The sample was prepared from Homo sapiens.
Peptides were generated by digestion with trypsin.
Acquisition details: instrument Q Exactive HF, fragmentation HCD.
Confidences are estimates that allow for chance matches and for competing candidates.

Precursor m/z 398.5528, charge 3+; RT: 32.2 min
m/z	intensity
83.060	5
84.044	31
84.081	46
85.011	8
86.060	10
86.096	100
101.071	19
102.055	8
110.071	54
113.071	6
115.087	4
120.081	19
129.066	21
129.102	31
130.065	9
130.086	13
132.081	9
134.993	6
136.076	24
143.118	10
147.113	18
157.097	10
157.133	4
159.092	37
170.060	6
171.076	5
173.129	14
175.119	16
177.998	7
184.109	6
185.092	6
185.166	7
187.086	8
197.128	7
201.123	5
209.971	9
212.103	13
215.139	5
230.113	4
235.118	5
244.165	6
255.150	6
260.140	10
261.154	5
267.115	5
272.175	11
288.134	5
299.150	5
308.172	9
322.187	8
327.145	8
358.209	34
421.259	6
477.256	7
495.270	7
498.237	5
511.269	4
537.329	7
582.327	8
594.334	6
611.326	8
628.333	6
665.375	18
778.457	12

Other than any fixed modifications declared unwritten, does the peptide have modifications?
No modifications to list.

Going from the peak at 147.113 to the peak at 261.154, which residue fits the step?
Measured gap 114.041 versus residue mass 114.043: a match to asparagine (N).

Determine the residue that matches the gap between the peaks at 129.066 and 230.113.
Gap: 101.047 | Match: threonine (T) | Residue mass: 101.048

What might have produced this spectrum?
AGTWLAVHPNK (prob. 0.99)

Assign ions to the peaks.
84.081 immonium K-NH3, 86.096 immonium L/I, 101.071 a2, 110.071 immonium H, 129.066 b2, 129.102 y1-H2O, 130.086 y1-NH3, 147.113 y1, 159.092 immonium W, 212.103 b3-H2O, 230.113 b3, 235.118 HP internal, 260.140 TW-CO internal, 261.154 y2, 288.134 TW internal, 308.172 AVH internal, 358.209 y3, 421.259 LAVH internal, 477.256 y4-H2O, 495.270 y4, 511.269 b5-H2O, 594.334 y5, 665.375 y6, 778.457 y7

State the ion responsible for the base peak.
m/z 86.096 corresponds to immonium L/I, i.e. the immonium ion of leucine or isoleucine.

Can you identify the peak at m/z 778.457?
Ion y7 is the peak at m/z 778.457: the last 7 residues (LAVHPNK), charge 1+.